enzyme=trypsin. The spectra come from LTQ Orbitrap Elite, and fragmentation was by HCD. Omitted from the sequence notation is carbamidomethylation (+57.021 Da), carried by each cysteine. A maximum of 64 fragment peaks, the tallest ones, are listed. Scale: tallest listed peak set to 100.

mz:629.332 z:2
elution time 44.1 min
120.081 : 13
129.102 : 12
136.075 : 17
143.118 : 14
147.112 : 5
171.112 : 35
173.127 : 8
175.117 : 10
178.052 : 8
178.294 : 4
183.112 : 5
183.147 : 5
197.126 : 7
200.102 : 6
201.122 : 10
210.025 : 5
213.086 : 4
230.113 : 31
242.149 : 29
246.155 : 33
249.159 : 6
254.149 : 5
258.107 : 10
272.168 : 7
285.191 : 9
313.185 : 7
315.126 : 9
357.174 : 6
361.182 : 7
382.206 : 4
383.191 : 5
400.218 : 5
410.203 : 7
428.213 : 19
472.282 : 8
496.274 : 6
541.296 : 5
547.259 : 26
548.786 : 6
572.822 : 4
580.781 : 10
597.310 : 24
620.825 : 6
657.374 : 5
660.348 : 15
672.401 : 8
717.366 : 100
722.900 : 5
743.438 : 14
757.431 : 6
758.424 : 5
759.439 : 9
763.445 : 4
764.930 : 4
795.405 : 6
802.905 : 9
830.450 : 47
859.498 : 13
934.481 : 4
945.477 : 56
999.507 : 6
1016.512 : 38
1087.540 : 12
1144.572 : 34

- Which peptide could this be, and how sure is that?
  LGAADLGIWDAR
P(correct): 0.99

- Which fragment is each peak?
  y6 717.366, y8 945.477, y7 830.450, y9 1016.512, b2 171.112, y11 1144.572, y2 246.155, b3 242.149, y4 547.259, b5 428.213, y5 660.348, a2 143.118, y10 1087.540, int AAD 258.107, y1 175.117, a4 285.191, int GAAD 315.126, b4 313.185, y3 361.182, b5-H2O 410.203, int ADLG 357.174, int GAA 200.102, b6 541.296, a5 400.218